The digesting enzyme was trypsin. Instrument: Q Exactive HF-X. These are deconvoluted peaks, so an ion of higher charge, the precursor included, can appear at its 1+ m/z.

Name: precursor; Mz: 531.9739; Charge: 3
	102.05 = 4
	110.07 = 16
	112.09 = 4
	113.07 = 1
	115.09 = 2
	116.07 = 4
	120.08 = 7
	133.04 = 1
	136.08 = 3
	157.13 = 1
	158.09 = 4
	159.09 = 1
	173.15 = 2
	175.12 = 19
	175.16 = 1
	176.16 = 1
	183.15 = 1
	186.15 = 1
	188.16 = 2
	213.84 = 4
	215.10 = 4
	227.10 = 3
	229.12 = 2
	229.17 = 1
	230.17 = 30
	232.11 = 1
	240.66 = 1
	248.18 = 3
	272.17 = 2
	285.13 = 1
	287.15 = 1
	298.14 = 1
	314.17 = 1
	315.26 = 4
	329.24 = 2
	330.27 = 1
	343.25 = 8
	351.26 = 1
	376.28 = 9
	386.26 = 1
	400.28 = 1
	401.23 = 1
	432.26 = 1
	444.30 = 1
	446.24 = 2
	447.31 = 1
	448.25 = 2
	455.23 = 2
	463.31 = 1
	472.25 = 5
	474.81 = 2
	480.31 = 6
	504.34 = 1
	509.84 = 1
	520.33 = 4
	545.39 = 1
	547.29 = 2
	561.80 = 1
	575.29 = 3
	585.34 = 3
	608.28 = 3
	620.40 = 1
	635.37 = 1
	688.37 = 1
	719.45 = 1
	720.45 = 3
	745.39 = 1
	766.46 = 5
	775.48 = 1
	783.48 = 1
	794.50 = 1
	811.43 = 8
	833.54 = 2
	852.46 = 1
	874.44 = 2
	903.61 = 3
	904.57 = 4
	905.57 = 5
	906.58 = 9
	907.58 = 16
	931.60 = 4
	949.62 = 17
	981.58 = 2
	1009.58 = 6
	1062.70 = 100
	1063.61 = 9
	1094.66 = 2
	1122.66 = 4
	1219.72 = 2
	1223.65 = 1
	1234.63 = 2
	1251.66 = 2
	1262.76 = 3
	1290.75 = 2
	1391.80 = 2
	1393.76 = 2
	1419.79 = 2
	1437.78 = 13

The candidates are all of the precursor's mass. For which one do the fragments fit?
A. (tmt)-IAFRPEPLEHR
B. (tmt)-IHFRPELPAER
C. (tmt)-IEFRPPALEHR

B, that is, (tmt)-IHFRPELPAER. For the b and y ions, the match counts are 4 for A, 14 for B and 5 for C.

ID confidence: 99%
What each peak is:
cleaved tag	230.17
y1	175.12
imm(H)	110.07
b1	343.25
y7	811.43
imm(F)	120.08
b6	1009.58
b2	480.31
b4-NH3	766.46
y4	472.25
a1	315.26
b7	1122.66
imm(E)	102.05
y1-NH3	158.09
imm(R-NH3)	112.09
y5	585.34
a9	1262.76
y10	1251.66
a6	981.58
b9	1290.75
y4-NH3	455.23
y10-NH3	1234.63
a7	1094.66
b10	1419.79
a10	1391.80
b8	1219.72
b2^2+	240.66
b4	783.48
b5-NH3^2+	432.26
internal PAE	298.14